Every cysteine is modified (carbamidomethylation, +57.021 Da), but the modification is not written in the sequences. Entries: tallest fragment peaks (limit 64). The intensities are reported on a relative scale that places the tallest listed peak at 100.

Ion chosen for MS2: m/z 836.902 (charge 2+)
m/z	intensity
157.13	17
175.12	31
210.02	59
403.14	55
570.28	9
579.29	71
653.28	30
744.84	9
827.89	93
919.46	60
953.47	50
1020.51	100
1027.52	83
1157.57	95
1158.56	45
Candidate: TGDEIHTSMEAGAVVR
Conf.: fairly confident
PTMs: none; Monoisotopic mass: 1671.7886 Da; Protein match: Malate synthase G (glcB, Q88QX8); Species: Pseudomonas putida; Order not fixed by the main ion series: T1-E4, S8-V15
Labelled peaks:
  175.12 y1
  403.14 b4
  570.28 y11-H2O++
  579.29 y11++
  653.28 b6
  827.89 p-H2O++
  919.46 y9
  1020.51 y10
  1157.57 y11

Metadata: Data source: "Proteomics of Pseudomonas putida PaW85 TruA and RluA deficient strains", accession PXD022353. The sample derives from Pseudomonas putida KT2440. Sample details: strain: PaW85 (KT2440 isogenic); material: whole cells; genotype: rluA deletion; medium: M9 glucose + casamino acids; time: mid-log phase. Digestion: trypsin. Source instrument: LTQ Orbitrap XL.